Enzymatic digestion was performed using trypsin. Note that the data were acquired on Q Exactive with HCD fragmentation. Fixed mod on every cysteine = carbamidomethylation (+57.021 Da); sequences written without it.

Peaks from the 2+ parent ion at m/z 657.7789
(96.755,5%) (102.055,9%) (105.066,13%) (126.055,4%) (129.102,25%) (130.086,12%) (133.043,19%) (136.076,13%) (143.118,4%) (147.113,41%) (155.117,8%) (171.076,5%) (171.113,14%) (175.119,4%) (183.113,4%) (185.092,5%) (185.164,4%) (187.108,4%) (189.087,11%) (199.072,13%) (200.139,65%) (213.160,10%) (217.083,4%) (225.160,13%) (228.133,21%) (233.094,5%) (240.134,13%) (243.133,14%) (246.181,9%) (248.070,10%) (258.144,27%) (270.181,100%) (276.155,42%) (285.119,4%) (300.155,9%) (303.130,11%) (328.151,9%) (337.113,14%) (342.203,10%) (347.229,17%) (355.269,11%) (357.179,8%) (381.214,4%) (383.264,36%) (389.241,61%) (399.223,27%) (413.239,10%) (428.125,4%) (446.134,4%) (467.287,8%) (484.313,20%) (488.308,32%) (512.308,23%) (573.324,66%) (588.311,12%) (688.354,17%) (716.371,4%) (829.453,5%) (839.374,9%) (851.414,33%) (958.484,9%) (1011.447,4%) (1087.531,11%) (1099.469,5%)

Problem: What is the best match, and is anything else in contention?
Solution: ESSCYDPETVK 99%

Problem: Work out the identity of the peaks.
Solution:
102.055,a1
129.102,y1-H2O
130.086,y1-NH3
133.043,imm C(cam)
136.076,imm Y
147.113,y1
189.087,a2
199.072,b2-H2O
217.083,b2
246.181,y2
328.151,int(PET)
347.229,y3
446.134,b4-H2O
573.324,y5
688.354,y6
851.414,y7
1011.447,y8

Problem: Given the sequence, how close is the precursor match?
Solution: theoretical_mz=657.7796; error=-1.0 ppm.

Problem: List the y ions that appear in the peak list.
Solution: y1, y2, y3, y5, y6, y7 and y8.

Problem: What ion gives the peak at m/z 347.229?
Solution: The peak at m/z 347.229 is the ion y3, which here means the last 3 residues (TVK), charge 1+.

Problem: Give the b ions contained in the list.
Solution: b2.